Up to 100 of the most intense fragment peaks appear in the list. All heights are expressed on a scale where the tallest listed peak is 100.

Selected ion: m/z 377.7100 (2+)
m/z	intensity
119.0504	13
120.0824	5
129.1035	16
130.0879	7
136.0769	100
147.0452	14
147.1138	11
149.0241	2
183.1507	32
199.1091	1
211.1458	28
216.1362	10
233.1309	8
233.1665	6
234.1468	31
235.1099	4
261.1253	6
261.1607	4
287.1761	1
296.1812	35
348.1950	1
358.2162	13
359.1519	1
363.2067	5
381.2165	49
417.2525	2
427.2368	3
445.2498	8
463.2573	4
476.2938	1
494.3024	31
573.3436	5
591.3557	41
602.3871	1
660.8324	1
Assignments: imm F (120.0824) | y1-H2O (129.1035) | y1-NH3 (130.0879) | imm Y (136.0769) | y1 (147.1138) | int. PL-CO (183.1507) | int. PL (211.1458) | y2-H2O (216.1362) | a2 (233.1309) | int. LF-CO (233.1665) | y2 (234.1468) | int. FS (235.1099) | b2 (261.1253) | int. LF (261.1607) | y5-H2O^2 (287.1761) | y5^2 (296.1812) | int. LFS (348.1950) | int. PLF (358.2162) | y3-H2O (363.2067) | y3 (381.2165) | int. PLFS (445.2498) | y4-H2O (476.2938) | y4 (494.3024) | y5-H2O (573.3436) | y5 (591.3557)
ID: YPLFSK
How sure: 90%
Modified residues: none
Matched intensity: 92%
Cleavages seen: 5 of 5
Protein: tRNA wybutosine-synthesizing protein 5 (TYW5, A2RUC4)
Position in protein: 208-213
Organism: Homo sapiens

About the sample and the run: Species sampled: Homo sapiens. The digest was prepared with trypsin. The experiment used HCD for fragmentation.